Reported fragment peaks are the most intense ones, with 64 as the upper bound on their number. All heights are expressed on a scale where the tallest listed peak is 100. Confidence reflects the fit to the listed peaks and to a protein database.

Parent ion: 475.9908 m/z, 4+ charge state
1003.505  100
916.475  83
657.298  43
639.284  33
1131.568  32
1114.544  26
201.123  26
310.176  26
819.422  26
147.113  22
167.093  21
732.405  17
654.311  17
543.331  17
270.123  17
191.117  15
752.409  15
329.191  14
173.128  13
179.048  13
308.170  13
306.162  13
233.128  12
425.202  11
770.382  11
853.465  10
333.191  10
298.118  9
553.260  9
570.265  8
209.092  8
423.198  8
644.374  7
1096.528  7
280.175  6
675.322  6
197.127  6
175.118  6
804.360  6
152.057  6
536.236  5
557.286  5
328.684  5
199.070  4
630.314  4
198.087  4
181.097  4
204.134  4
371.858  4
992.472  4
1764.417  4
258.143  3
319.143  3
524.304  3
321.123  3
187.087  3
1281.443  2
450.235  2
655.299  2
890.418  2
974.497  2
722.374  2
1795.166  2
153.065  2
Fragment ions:
* 167.093 = a1+
* 173.128 = int SL-CO
* 175.118 = y1+
* 201.123 = int SL
* 280.175 = a2+
* 306.162 = y9+++
* 308.170 = b2+
* 328.684 = y7++
* 329.191 = y3+
* 423.198 = b3+
* 557.286 = y11-H2O++
* 570.265 = b4+
* 639.284 = b5-H2O+
* 657.298 = b5+
* 770.382 = b6+
* 819.422 = y8+
* 916.475 = y9+
* 1003.505 = y10+
* 1114.544 = y11-NH3+
* 1131.568 = y11+
Proposed peptide: H(+57.02)IDFSLQSPYGGGRPGR
Confidence: tentative, 60%
Not ruled out: (+57.02)-HIDFSLQSPYGGGRPGR, doubtful, 15%; other, doubtful, 25%
Localization is not certain.

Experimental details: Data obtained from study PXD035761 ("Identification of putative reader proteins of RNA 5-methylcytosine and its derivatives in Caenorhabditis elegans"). The biological source of the sample is Caenorhabditis elegans. Experimental condition: material: whole worm lysate, RNA bait pulldown; time: gravid adult; medium: NGM plates with E. coli HB101. Proteolytic enzyme: trypsin. Instrument | Q Exactive. Note that fragments of known charge are reported as if singly charged.